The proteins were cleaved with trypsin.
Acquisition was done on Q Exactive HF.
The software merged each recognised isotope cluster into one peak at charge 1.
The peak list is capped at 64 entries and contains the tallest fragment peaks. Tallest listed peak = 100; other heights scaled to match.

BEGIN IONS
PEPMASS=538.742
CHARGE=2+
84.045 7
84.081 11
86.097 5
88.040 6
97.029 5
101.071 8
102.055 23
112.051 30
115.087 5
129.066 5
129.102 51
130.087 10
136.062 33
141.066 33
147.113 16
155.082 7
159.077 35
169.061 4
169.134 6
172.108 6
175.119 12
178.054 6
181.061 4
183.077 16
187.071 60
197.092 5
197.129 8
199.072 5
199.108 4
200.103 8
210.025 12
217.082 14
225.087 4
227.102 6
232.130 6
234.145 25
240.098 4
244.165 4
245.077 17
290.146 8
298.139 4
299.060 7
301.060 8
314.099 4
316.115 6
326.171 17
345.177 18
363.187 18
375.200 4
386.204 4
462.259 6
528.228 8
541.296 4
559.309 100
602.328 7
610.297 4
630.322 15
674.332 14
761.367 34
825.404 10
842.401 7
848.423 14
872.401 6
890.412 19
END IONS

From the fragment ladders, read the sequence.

The precursor has m/z 538.742 and charge 2+, which gives a neutral mass of 1075.469 Da.

y ladder (C-terminus first), start = water + proton (19.018):
y1 147.113: +128.095 = K
y2 234.145: +87.032 = S
y3 363.187: +129.042 = E
y4 462.259: +99.072 = V
y5 559.309: +97.050 = P
y6 674.332: +115.023 = D
y7 761.367: +87.035 = S
y8 890.412: +129.045 = E
Step from the last y ion to MH+: 186.06 = possibly W, or A + D, or E + G (order not shown)

Stepping through the b ions from the N-terminus, beginning from a proton (1.007):
b? 187.071: +186.064 = possibly W, or A + D, or E + G (order not shown)
b? 316.115: +129.044 = E

The steps fix [186.064]ESDPVESK, where a mass stands for residues that they leave open.

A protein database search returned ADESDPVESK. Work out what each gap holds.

AD weighs 186.064, for the gap of 186.064.
The peptide's calculated mass is 1075.467 Da.

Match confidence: 0.99
Explained peaks:
84.045	imm. E-H2O
84.081	imm. K-NH3
88.040	imm. D
102.055	imm. E
129.102	y(1)-H2O
130.087	y(1)-NH3
147.113	y(1)
159.077	a(2)
169.061	b(2)-H2O
169.134	internal-PV-CO
187.071	b(2)
197.129	internal-PV
199.072	internal-ES-H2O
217.082	internal-ES
234.145	y(2)
245.077	internal-DE
316.115	b(3)
326.171	internal-PVE
345.177	y(3)-H2O
363.187	y(3)
462.259	y(4)
541.296	y(5)-H2O
559.309	y(5)
674.332	y(6)
761.367	y(7)
872.401	y(8)-H2O
890.412	y(8)